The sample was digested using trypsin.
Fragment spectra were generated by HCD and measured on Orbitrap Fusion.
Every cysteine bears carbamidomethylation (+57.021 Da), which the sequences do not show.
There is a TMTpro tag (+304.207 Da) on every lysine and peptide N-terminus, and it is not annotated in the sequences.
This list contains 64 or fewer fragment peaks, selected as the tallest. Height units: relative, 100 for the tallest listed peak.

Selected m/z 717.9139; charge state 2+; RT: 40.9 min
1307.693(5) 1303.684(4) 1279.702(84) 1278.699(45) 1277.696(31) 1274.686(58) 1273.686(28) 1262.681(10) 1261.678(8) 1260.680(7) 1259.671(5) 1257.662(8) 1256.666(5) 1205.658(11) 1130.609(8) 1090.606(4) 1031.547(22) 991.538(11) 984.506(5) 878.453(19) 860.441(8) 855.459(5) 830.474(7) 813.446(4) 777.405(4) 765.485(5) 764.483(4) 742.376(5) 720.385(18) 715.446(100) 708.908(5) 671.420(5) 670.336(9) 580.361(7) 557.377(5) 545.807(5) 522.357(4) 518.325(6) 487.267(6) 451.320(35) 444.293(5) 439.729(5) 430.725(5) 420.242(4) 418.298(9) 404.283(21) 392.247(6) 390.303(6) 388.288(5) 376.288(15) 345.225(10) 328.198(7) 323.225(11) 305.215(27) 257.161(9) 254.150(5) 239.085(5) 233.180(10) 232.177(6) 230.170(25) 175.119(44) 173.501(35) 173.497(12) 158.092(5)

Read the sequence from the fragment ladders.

Precursor: m/z 717.9139; charge: 2+; neutral mass: 1433.813 Da.

y series, C-terminal end first, starting from the mass of water plus a proton (19.018):
y1 175.119: +156.101 = R
y3 345.225: +170.106 = a gap that fits A + V, or G + L/I (order open)
y4 444.293: +99.068 = V
y5 557.377: +113.084 = L/I
y7 715.446: +158.069 = a gap that fits A + S, or G + T (order open)
y8 830.474: +115.028 = D
y10 1031.547: +201.073 = a gap that fits N + S (order open)
Whole peptide (MH+) minus the last y ion: 403.27 = V with the terminal +304.21

b series, read from the N-terminus, starting from a proton (1.007):
b1 404.283: +403.276 = V with the terminal +304.21
b2 518.325: +114.042 = N
b4 720.385: +202.060 = a gap that fits A + M, or D + S (order open)
b5 777.405: +57.020 = G
b6 878.453: +101.048 = T
b7 991.538: +113.085 = L/I
b8 1090.606: +99.068 = V
MH+ minus water minus the last b ion: 326.20 = an unresolved gap

Joining the ladders at b 518.325 and y 830.474: 87.03 = S

So far the sequence reads VNSDGTLV<170.106>R, with masses in place of the unread parts. L = Leu or Ile.

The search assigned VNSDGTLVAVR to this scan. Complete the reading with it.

- AV: calculated 170.106, observed 170.106
Its calculated mass is 1433.816 Da, and the precursor gives 1433.813.

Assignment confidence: confident
Assigned peaks: [(175.12, "y1"), (345.23, "y3"), (444.29, "y4"), (557.38, "y5"), (715.45, "y7"), (830.47, "y8"), (1031.55, "y10"), (404.28, "b1"), (518.33, "b2"), (720.39, "b4"), (777.41, "b5"), (878.45, "b6"), (991.54, "b7"), (1090.61, "b8"), (158.09, "y1-NH3"), (257.16, "y2-NH3"), (328.20, "y3-NH3"), (813.45, "y8-NH3"), (860.44, "b6-H2O"), (376.29, "a1"), (708.91, "parent-H2O++"), (305.22, "intact tag")]